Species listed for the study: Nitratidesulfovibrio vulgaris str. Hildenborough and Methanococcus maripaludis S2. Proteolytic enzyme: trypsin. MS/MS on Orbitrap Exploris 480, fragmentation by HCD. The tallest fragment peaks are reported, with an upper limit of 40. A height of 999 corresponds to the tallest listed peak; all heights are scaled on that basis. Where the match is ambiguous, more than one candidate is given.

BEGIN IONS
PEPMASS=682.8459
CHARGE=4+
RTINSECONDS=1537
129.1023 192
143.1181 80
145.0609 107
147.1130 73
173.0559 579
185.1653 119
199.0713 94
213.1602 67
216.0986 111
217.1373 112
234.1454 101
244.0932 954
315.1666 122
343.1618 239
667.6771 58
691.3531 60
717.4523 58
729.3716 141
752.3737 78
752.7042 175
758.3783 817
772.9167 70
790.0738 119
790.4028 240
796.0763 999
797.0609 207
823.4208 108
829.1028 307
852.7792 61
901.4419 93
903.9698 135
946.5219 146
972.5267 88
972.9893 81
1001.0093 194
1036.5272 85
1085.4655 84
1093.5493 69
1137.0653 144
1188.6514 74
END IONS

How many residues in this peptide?
25 residues in total.

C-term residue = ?
Lysine, i.e. K.

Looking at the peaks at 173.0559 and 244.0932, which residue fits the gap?
Subtraction gives 71.0373, which matches the residue mass of alanine (A) (71.0371).

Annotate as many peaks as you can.
147.1130 [y1+ +K]; 234.1454 [y2+ +S]; 717.4523 [y6+]; 946.5219 [y8+ +ND]; 1188.6514 [y10+ +NK]; 772.9167 [y13++ +NEI]; 903.9698 [y15++ +FD]; 1001.0093 [y17++ +GH]; 667.6771 [y17+++]; 1036.5272 [y18++ +A]; 691.3531 [y18+++]; 1093.5493 [y19++ +N]; 729.3716 [y19+++]; 1137.0653 [y20++ +S]; 758.3783 [y20+++]; 796.0763 [y21+++ +L]; 829.1028 [y22+++ +V]; 852.7792 [y23+++ +A]; 173.0559 [b2+ +DG]; 244.0932 [b3+ +A]; 343.1618 [b4+ +V]; 129.1023 [y1-H2O+]; 145.0609 [a2+]; 216.0986 [a3+]; 315.1666 [a4+]; 185.1653 [internal VL-CO]; 213.1602 [internal VL]

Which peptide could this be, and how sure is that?
1. DGAVLSNAGHFDNEINKNDLKELSK (prob. 0.99)